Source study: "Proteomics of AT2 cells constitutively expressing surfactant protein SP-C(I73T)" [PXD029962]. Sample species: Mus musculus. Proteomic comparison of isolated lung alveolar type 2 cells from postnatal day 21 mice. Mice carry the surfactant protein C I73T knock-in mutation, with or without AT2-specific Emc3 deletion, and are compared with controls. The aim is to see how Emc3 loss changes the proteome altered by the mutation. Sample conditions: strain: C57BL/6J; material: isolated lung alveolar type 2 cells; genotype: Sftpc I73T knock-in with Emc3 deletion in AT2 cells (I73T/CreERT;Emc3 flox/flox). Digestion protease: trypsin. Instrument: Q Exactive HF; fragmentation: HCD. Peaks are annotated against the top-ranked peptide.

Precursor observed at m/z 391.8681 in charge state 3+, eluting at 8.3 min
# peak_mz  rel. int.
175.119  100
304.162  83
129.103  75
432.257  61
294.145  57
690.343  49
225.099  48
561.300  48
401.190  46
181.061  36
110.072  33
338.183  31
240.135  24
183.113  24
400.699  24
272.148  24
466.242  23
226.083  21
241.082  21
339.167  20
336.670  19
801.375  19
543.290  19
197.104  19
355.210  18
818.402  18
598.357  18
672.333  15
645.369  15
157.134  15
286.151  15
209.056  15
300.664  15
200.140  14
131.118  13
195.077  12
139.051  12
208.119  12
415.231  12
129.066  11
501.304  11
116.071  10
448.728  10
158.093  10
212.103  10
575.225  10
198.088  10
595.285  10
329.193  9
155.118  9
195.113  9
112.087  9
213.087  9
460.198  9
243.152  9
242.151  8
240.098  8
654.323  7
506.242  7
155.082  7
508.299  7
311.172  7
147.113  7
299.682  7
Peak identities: y1 +R = 175.12 | y2 +E = 304.16 | y3 +K = 432.26 | y4 +E = 561.30 | y5 +E = 690.34 | y6 +Q = 818.40 | y7^2 +L = 466.24 | y1-NH3 = 158.09 | y2-H2O = 286.15 | y3-NH3 = 415.23 | y3-NH3^2 = 208.12 | y4-H2O = 543.29 | y4-H2O^2 = 272.15 | y5-H2O = 672.33 | y5-H2O^2 = 336.67 | y6-NH3 = 801.38 | y6-H2O^2 = 400.70 | y6-NH3^2 = 401.19 | b2-H2O = 225.10 | b2-NH3 = 226.08 | b3-H2O = 338.18 | b3-NH3 = 339.17 | b5-H2O = 595.29 | internal LQ = 242.15 | Imm-R-NH3 = 112.09
Matches:
1. QNLQEEKER | very strong, 99%
Molecular formula: C47H80N16O19
Error: +3.3 ppm
Source protein: FAS-associated factor 2 (Faf2, Q3TDN2)
Protein's organism: Mus musculus
Residues whose order the peaks leave open: Q1-N2